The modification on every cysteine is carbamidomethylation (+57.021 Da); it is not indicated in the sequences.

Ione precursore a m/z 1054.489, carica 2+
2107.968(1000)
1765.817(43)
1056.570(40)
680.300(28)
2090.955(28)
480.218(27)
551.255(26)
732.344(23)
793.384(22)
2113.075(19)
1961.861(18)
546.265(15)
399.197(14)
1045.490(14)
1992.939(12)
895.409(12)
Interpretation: DNIHAEICFLYWFHDK
Posterior probability: 99%
Mods: only the fixed ones; Monoisotopic mass: 2106.9622 Da; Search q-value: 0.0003; Measured neutral mass: 2106.963 Da; Order not shown by the fragments: N2-I3, C8-L10, H14-D15
What each peak is:
m/z 399.197: y3
m/z 546.265: y4
m/z 732.344: y5
m/z 895.409: y6
m/z 1765.817: y13
m/z 1992.939: y15
m/z 480.218: b4
m/z 551.255: b5
m/z 680.300: b6
m/z 793.384: b7
m/z 1961.861: b15
m/z 1045.490: parent-H2O²⁺
m/z 2107.968: parent

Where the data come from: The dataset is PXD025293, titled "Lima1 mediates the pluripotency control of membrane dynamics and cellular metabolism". Organism(s): Mus musculus. Conditions of this sample: treatment: proximity-dependent biotinylation of Lima1 interactors; extract: anti-biotin antibody enrichment of biotinylated peptides. Cleavage enzyme: trypsin. Spectrometer: timsTOF Pro. Fragment m/z values are singly charged equivalents where a charge could be assigned, and as recorded otherwise.